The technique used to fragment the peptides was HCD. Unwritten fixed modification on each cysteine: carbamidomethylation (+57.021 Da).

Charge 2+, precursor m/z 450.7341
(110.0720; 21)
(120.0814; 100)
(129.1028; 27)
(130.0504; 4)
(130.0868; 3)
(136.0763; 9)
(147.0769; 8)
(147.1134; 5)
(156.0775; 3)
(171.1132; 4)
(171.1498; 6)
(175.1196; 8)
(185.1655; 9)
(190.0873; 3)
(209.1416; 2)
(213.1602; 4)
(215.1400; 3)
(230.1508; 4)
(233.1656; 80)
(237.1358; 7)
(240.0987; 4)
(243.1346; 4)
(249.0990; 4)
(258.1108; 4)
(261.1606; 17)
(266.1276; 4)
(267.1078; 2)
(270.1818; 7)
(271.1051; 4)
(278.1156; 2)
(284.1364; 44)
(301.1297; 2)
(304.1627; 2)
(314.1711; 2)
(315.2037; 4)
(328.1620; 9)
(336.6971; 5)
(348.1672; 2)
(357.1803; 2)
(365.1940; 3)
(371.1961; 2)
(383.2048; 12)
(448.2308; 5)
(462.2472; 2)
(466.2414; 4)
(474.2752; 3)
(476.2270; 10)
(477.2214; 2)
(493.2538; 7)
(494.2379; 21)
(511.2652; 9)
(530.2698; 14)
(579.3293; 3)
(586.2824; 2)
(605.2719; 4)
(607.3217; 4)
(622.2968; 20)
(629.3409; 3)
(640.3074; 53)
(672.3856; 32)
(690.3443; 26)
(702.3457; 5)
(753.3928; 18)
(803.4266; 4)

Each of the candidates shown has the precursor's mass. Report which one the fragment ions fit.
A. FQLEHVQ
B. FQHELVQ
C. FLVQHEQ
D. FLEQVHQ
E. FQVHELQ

FLEQVHQ (D).

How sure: very high, 99%
Marked peaks: immonium H (110.07), immonium F (120.08), y1-NH3 (130.05), y1 (147.08), internal VH-CO (209.14), internal LE-CO (215.14), a2 (233.17), internal VH (237.14), internal EQ-H2O (240.10), internal LE (243.13), internal EQ (258.11), b2 (261.16), y2-H2O (266.13), y2-NH3 (267.11), y2 (284.14), internal EQV (357.18), y3-H2O (365.19), internal LEQ (371.20), y3 (383.20), y4-H2O (493.25), y4-NH3 (494.24), y4 (511.27), y5-H2O (622.30), y5 (640.31), y6 (753.39)